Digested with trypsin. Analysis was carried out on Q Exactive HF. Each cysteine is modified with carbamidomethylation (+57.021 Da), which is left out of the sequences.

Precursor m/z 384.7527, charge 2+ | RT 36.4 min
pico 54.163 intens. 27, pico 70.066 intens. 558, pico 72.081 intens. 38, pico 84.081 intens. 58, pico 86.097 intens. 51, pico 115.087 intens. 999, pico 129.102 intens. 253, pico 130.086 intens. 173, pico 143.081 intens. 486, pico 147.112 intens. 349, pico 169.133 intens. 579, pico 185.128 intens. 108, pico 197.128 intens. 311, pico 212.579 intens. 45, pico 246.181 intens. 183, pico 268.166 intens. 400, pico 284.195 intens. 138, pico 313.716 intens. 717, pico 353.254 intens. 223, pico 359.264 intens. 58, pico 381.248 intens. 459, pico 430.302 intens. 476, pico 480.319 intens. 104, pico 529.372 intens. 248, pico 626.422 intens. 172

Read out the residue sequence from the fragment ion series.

Precursor record: m/z 384.7527 | charge 2+ | neutral mass 767.491 Da.

y series read C-terminus first; origin at water plus a proton (19.018):
y1 147.112: +128.094 = K
y2 246.181: +99.069 = V
y3 359.264: +113.083 = L/I
y4 430.302: +71.038 = A
y5 529.372: +99.070 = V
y6 626.422: +97.050 = P
Remaining mass between the last y ion and MH+: 142.08 = possibly A + A

Result: <142.08>PVALVK, incomplete where a mass is shown. Any L could be I.

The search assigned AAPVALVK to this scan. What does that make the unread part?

142.08: AA, 142.074 by calculation
The whole peptide comes to 767.491 Da, against 767.491 measured.

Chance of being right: 99%
Ions assigned:
70.066	imm P
72.081	imm V
84.081	imm K-17
86.097	imm L/I
115.087	a2
129.102	y1-18
130.086	y1-17
143.081	b2
147.112	y1
169.133	PV-28 internal
185.128	AL internal
197.128	PV internal
246.181	y2
268.166	APV internal
284.195	VAL internal
313.716	y6^2
359.264	y3
381.248	PVAL internal
430.302	y4
480.319	PVALV internal
529.372	y5
626.422	y6